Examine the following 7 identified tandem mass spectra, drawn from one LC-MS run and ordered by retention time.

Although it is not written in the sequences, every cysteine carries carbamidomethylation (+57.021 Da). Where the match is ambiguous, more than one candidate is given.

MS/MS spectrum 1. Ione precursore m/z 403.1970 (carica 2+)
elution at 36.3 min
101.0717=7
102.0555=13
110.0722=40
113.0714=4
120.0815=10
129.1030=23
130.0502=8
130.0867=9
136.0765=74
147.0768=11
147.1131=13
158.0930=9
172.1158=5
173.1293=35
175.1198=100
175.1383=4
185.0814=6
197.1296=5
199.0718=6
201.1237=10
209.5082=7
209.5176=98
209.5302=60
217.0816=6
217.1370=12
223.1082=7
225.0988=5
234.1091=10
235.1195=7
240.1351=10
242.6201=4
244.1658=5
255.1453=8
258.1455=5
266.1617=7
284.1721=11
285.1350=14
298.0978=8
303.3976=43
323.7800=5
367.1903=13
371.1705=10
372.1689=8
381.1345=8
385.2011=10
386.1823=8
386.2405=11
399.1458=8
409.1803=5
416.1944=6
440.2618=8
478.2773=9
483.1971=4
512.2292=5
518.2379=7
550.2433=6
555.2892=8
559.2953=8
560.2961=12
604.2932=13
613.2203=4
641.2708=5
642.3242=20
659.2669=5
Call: YSDGVHK 0.90
Order not fixed by the main ion series: G4-V5
What each peak is:
101.0717=7 <unassigned>
102.0555=13 <unassigned>
110.0722=40 <imm(H)>
113.0714=4 <unassigned>
120.0815=10 <unassigned>
129.1030=23 <y1-H2O>
130.0502=8 <unassigned>
130.0867=9 <y1-NH3>
136.0765=74 <imm(Y)>
147.0768=11 <unassigned>
147.1131=13 <y1>
158.0930=9 <unassigned>
172.1158=5 <unassigned>
173.1293=35 <unassigned>
175.1198=100 <unassigned>
175.1383=4 <unassigned>
185.0814=6 <unassigned>
197.1296=5 <unassigned>
199.0718=6 <unassigned>
201.1237=10 <unassigned>
209.5082=7 <unassigned>
209.5176=98 <unassigned>
209.5302=60 <unassigned>
217.0816=6 <unassigned>
217.1370=12 <unassigned>
223.1082=7 <a2>
225.0988=5 <unassigned>
234.1091=10 <unassigned>
235.1195=7 <unassigned>
240.1351=10 <unassigned>
242.6201=4 <unassigned>
244.1658=5 <unassigned>
255.1453=8 <unassigned>
258.1455=5 <unassigned>
266.1617=7 <y2-H2O>
284.1721=11 <y2>
285.1350=14 <unassigned>
298.0978=8 <unassigned>
303.3976=43 <unassigned>
323.7800=5 <unassigned>
367.1903=13 <unassigned>
371.1705=10 <unassigned>
372.1689=8 <unassigned>
381.1345=8 <unassigned>
385.2011=10 <unassigned>
386.1823=8 <unassigned>
386.2405=11 <unassigned>
399.1458=8 <unassigned>
409.1803=5 <internal DGVH>
416.1944=6 <unassigned>
440.2618=8 <y4>
478.2773=9 <unassigned>
483.1971=4 <unassigned>
512.2292=5 <unassigned>
518.2379=7 <unassigned>
550.2433=6 <unassigned>
555.2892=8 <y5>
559.2953=8 <unassigned>
560.2961=12 <unassigned>
604.2932=13 <unassigned>
613.2203=4 <unassigned>
641.2708=5 <b6-H2O>
642.3242=20 <y6>
659.2669=5 <unassigned>

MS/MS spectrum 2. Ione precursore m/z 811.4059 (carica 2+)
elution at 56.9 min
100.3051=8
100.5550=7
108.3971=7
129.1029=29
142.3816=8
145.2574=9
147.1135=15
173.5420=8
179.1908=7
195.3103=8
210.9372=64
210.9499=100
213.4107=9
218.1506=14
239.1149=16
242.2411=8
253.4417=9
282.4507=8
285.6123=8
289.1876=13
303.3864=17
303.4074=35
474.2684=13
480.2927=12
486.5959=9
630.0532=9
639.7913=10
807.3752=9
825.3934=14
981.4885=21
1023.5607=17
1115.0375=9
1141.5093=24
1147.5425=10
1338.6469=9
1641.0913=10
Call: KITHCGVYGMGQAAK at M+1 0.99
Order not fixed by the main ion series: K1-T3, G6-V7, Y8-M10, G11-Q12
What each peak is:
100.3051=8 <unassigned>
100.5550=7 <unassigned>
108.3971=7 <unassigned>
129.1029=29 <y1-H2O>
142.3816=8 <unassigned>
145.2574=9 <unassigned>
147.1135=15 <y1>
173.5420=8 <unassigned>
179.1908=7 <unassigned>
195.3103=8 <unassigned>
210.9372=64 <unassigned>
210.9499=100 <unassigned>
213.4107=9 <unassigned>
218.1506=14 <y2>
239.1149=16 <unassigned>
242.2411=8 <unassigned>
253.4417=9 <unassigned>
282.4507=8 <unassigned>
285.6123=8 <unassigned>
289.1876=13 <y3>
303.3864=17 <unassigned>
303.4074=35 <unassigned>
474.2684=13 <y5>
480.2927=12 <b4>
486.5959=9 <unassigned>
630.0532=9 <unassigned>
639.7913=10 <y12 2+>
807.3752=9 <unassigned>
825.3934=14 <y8>
981.4885=21 <y10>
1023.5607=17 <unassigned>
1115.0375=9 <unassigned>
1141.5093=24 <y11>
1147.5425=10 <b10>
1338.6469=9 <unassigned>
1641.0913=10 <unassigned>

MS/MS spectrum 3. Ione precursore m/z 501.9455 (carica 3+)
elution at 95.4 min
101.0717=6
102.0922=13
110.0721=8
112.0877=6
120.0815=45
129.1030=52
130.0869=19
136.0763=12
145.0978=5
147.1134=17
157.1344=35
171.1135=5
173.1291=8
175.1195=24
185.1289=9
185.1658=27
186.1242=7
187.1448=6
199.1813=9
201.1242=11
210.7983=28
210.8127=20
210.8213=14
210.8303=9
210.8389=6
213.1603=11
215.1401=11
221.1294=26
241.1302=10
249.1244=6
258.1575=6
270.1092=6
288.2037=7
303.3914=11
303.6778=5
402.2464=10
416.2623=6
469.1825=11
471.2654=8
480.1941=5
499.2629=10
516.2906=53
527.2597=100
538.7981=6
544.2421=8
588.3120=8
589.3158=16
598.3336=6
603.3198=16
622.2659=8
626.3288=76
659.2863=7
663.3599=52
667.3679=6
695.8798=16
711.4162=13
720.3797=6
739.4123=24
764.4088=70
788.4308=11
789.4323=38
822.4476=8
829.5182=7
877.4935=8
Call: TRPGDVLTFNNIR at M+1 0.99
Order not fixed by the main ion series: T1-R2, P3-D5
What each peak is:
101.0717=6 <unassigned>
102.0922=13 <unassigned>
110.0721=8 <unassigned>
112.0877=6 <imm(R-NH3)>
120.0815=45 <imm(F)>
129.1030=52 <unassigned>
130.0869=19 <unassigned>
136.0763=12 <unassigned>
145.0978=5 <unassigned>
147.1134=17 <unassigned>
157.1344=35 <unassigned>
171.1135=5 <unassigned>
173.1291=8 <unassigned>
175.1195=24 <y1>
185.1289=9 <unassigned>
185.1658=27 <internal VL-CO>
186.1242=7 <unassigned>
187.1448=6 <internal LT-CO>
199.1813=9 <unassigned>
201.1242=11 <unassigned>
210.7983=28 <unassigned>
210.8127=20 <unassigned>
210.8213=14 <unassigned>
210.8303=9 <unassigned>
210.8389=6 <unassigned>
213.1603=11 <internal VL>
215.1401=11 <internal LT>
221.1294=26 <internal TF-CO>
241.1302=10 <b2-NH3>
249.1244=6 <internal TF>
258.1575=6 <b2>
270.1092=6 <internal PGD>
288.2037=7 <y2>
303.3914=11 <unassigned>
303.6778=5 <unassigned>
402.2464=10 <y3>
416.2623=6 <unassigned>
469.1825=11 <unassigned>
471.2654=8 <unassigned>
480.1941=5 <unassigned>
499.2629=10 <y4-NH3>
516.2906=53 <y4>
527.2597=100 <b5>
538.7981=6 <unassigned>
544.2421=8 <unassigned>
588.3120=8 <unassigned>
589.3158=16 <unassigned>
598.3336=6 <a6>
603.3198=16 <unassigned>
622.2659=8 <unassigned>
626.3288=76 <b6>
659.2863=7 <unassigned>
663.3599=52 <y5>
667.3679=6 <unassigned>
695.8798=16 <unassigned>
711.4162=13 <a7>
720.3797=6 <unassigned>
739.4123=24 <b7>
764.4088=70 <y6>
788.4308=11 <unassigned>
789.4323=38 <unassigned>
822.4476=8 <b8-H2O>
829.5182=7 <unassigned>
877.4935=8 <y7>

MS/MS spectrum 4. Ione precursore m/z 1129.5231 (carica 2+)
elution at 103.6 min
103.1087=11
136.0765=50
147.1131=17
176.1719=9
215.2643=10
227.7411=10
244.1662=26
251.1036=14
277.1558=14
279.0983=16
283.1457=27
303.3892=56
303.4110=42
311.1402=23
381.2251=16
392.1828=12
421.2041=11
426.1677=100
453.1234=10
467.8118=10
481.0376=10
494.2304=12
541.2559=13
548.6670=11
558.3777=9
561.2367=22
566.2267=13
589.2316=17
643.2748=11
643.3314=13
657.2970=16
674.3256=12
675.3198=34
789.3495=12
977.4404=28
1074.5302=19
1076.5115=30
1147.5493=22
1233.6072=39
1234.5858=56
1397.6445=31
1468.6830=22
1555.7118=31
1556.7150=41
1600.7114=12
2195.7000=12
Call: YFDYLSAYSAVNQGHCHPK at M+1 0.99
Order not fixed by the main ion series: Y1-F2, N12-H15
What each peak is:
103.1087=11 <unassigned>
136.0765=50 <imm(Y)>
147.1131=17 <y1>
176.1719=9 <unassigned>
215.2643=10 <unassigned>
227.7411=10 <unassigned>
244.1662=26 <y2>
251.1036=14 <internal YS>
277.1558=14 <internal YL>
279.0983=16 <internal DY>
283.1457=27 <a2>
303.3892=56 <unassigned>
303.4110=42 <unassigned>
311.1402=23 <b2>
381.2251=16 <y3>
392.1828=12 <internal DYL>
421.2041=11 <unassigned>
426.1677=100 <b3>
453.1234=10 <unassigned>
467.8118=10 <unassigned>
481.0376=10 <unassigned>
494.2304=12 <unassigned>
541.2559=13 <y4>
548.6670=11 <unassigned>
558.3777=9 <unassigned>
561.2367=22 <a4>
566.2267=13 <unassigned>
589.2316=17 <b4>
643.2748=11 <unassigned>
643.3314=13 <unassigned>
657.2970=16 <unassigned>
674.3256=12 <unassigned>
675.3198=34 <unassigned>
789.3495=12 <b6>
977.4404=28 <y8>
1074.5302=19 <unassigned>
1076.5115=30 <y9>
1147.5493=22 <y10>
1233.6072=39 <unassigned>
1234.5858=56 <y11>
1397.6445=31 <y12>
1468.6830=22 <y13>
1555.7118=31 <y14>
1556.7150=41 <y14 13C>
1600.7114=12 <unassigned>
2195.7000=12 <unassigned>

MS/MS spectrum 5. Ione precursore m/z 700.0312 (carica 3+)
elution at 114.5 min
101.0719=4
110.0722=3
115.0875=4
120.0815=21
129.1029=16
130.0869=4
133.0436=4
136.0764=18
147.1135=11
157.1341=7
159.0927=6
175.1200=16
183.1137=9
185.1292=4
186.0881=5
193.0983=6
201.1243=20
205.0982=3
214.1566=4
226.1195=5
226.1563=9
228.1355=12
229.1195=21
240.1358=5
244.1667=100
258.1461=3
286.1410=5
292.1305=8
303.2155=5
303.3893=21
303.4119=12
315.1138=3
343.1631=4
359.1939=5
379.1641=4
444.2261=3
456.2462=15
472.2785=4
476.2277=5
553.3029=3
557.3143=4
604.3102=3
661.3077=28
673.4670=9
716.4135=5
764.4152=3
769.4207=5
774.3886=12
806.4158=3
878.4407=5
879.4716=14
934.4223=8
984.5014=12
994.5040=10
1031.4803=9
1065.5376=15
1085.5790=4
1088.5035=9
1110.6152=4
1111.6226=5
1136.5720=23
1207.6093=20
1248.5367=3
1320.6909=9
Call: LDLGSYQLAAADYGNLEKR at M+1 0.99
Order not fixed by the main ion series: L1-D2, G4-S5, Y6-Q7, G14-E17
What each peak is:
101.0719=4 <imm(Q)>
110.0722=3 <unassigned>
115.0875=4 <unassigned>
120.0815=21 <unassigned>
129.1029=16 <unassigned>
130.0869=4 <unassigned>
133.0436=4 <unassigned>
136.0764=18 <imm(Y)>
147.1135=11 <unassigned>
157.1341=7 <unassigned>
159.0927=6 <unassigned>
175.1200=16 <y1>
183.1137=9 <unassigned>
185.1292=4 <unassigned>
186.0881=5 <unassigned>
193.0983=6 <unassigned>
201.1243=20 <a2>
205.0982=3 <unassigned>
214.1566=4 <unassigned>
226.1195=5 <unassigned>
226.1563=9 <unassigned>
228.1355=12 <unassigned>
229.1195=21 <b2>
240.1358=5 <internal LGS-H2O>
244.1667=100 <unassigned>
258.1461=3 <internal LGS>
286.1410=5 <internal DLG>
292.1305=8 <unassigned>
303.2155=5 <y2>
303.3893=21 <unassigned>
303.4119=12 <unassigned>
315.1138=3 <unassigned>
343.1631=4 <unassigned>
359.1939=5 <unassigned>
379.1641=4 <internal SYQ>
444.2261=3 <unassigned>
456.2462=15 <unassigned>
472.2785=4 <unassigned>
476.2277=5 <unassigned>
553.3029=3 <unassigned>
557.3143=4 <unassigned>
604.3102=3 <y11 2+>
661.3077=28 <unassigned>
673.4670=9 <unassigned>
716.4135=5 <y6>
764.4152=3 <unassigned>
769.4207=5 <unassigned>
774.3886=12 <unassigned>
806.4158=3 <y14 2+>
878.4407=5 <y16 2+>
879.4716=14 <y7>
934.4223=8 <unassigned>
984.5014=12 <unassigned>
994.5040=10 <y8>
1031.4803=9 <unassigned>
1065.5376=15 <y9>
1085.5790=4 <b11-H2O>
1088.5035=9 <unassigned>
1110.6152=4 <unassigned>
1111.6226=5 <unassigned>
1136.5720=23 <y10>
1207.6093=20 <y11>
1248.5367=3 <unassigned>
1320.6909=9 <y12>

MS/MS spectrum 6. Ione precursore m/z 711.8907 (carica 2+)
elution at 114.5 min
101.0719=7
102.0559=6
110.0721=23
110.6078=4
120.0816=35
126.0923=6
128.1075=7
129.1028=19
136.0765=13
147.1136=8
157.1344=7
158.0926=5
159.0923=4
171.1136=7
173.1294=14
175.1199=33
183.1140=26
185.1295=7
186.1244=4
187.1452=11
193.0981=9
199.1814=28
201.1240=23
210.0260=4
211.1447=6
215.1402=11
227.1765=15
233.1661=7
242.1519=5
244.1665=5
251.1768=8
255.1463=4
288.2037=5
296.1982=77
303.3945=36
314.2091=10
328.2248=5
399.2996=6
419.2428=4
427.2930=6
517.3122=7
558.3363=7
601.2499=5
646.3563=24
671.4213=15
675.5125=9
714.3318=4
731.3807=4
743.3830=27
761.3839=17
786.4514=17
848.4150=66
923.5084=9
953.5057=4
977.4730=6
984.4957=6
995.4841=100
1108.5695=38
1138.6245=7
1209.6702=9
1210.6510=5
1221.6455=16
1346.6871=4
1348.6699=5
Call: VTLLFSDEQTLR at M+1 0.99
Order not fixed by the main ion series: V1-T2, Q9-T10
What each peak is:
101.0719=7 <imm(Q)>
102.0559=6 <imm(E)>
110.0721=23 <unassigned>
110.6078=4 <unassigned>
120.0816=35 <imm(F)>
126.0923=6 <unassigned>
128.1075=7 <unassigned>
129.1028=19 <unassigned>
136.0765=13 <unassigned>
147.1136=8 <unassigned>
157.1344=7 <unassigned>
158.0926=5 <y1-NH3>
159.0923=4 <unassigned>
171.1136=7 <unassigned>
173.1294=14 <a2>
175.1199=33 <y1>
183.1140=26 <b2-H2O>
185.1295=7 <unassigned>
186.1244=4 <unassigned>
187.1452=11 <internal TL-CO>
193.0981=9 <unassigned>
199.1814=28 <internal LL-CO>
201.1240=23 <b2>
210.0260=4 <unassigned>
211.1447=6 <unassigned>
215.1402=11 <internal TL>
227.1765=15 <internal LL>
233.1661=7 <unassigned>
242.1519=5 <unassigned>
244.1665=5 <unassigned>
251.1768=8 <unassigned>
255.1463=4 <unassigned>
288.2037=5 <y2>
296.1982=77 <b3-H2O>
303.3945=36 <unassigned>
314.2091=10 <b3>
328.2248=5 <internal TLL>
399.2996=6 <a4>
419.2428=4 <unassigned>
427.2930=6 <b4>
517.3122=7 <y4>
558.3363=7 <unassigned>
601.2499=5 <unassigned>
646.3563=24 <y5>
671.4213=15 <unassigned>
675.5125=9 <unassigned>
714.3318=4 <unassigned>
731.3807=4 <unassigned>
743.3830=27 <unassigned>
761.3839=17 <y6>
786.4514=17 <unassigned>
848.4150=66 <y7>
923.5084=9 <unassigned>
953.5057=4 <unassigned>
977.4730=6 <y8-H2O>
984.4957=6 <unassigned>
995.4841=100 <y8>
1108.5695=38 <y9>
1138.6245=7 <unassigned>
1209.6702=9 <unassigned>
1210.6510=5 <unassigned>
1221.6455=16 <y10>
1346.6871=4 <unassigned>
1348.6699=5 <unassigned>

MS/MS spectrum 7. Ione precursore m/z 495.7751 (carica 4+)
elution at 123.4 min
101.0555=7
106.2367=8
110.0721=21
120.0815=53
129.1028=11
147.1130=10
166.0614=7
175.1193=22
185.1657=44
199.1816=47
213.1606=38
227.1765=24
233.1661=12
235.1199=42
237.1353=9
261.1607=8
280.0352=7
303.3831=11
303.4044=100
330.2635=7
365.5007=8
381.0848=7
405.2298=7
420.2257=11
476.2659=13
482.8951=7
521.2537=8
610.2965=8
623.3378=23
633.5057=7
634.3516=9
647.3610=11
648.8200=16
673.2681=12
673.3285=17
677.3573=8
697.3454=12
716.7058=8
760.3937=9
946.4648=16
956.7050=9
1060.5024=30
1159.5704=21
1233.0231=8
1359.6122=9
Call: ILVLFPHVNEGHFAVMR at M+1 0.99
Order not fixed by the main ion series: V3-F5, E10-G11, V15-M16
What each peak is:
101.0555=7 <unassigned>
106.2367=8 <unassigned>
110.0721=21 <imm(H)>
120.0815=53 <imm(F)>
129.1028=11 <unassigned>
147.1130=10 <unassigned>
166.0614=7 <unassigned>
175.1193=22 <y1>
185.1657=44 <internal LV-CO>
199.1816=47 <a2>
213.1606=38 <internal LV>
227.1765=24 <b2>
233.1661=12 <internal LF-CO>
235.1199=42 <internal PH>
237.1353=9 <internal HV>
261.1607=8 <internal LF>
280.0352=7 <unassigned>
303.3831=11 <unassigned>
303.4044=100 <unassigned>
330.2635=7 <unassigned>
365.5007=8 <unassigned>
381.0848=7 <unassigned>
405.2298=7 <y3>
420.2257=11 <unassigned>
476.2659=13 <y4>
482.8951=7 <unassigned>
521.2537=8 <unassigned>
610.2965=8 <unassigned>
623.3378=23 <y5>
633.5057=7 <unassigned>
634.3516=9 <unassigned>
647.3610=11 <unassigned>
648.8200=16 <y11 2+>
673.2681=12 <unassigned>
673.3285=17 <unassigned>
677.3573=8 <unassigned>
697.3454=12 <y12 2+>
716.7058=8 <unassigned>
760.3937=9 <y6>
946.4648=16 <y8>
956.7050=9 <unassigned>
1060.5024=30 <y9>
1159.5704=21 <y10>
1233.0231=8 <unassigned>
1359.6122=9 <unassigned>

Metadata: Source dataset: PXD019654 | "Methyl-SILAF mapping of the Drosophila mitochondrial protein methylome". The sample was taken from Drosophila melanogaster. Digestion: trypsin. Spectra were acquired by HCD fragmentation.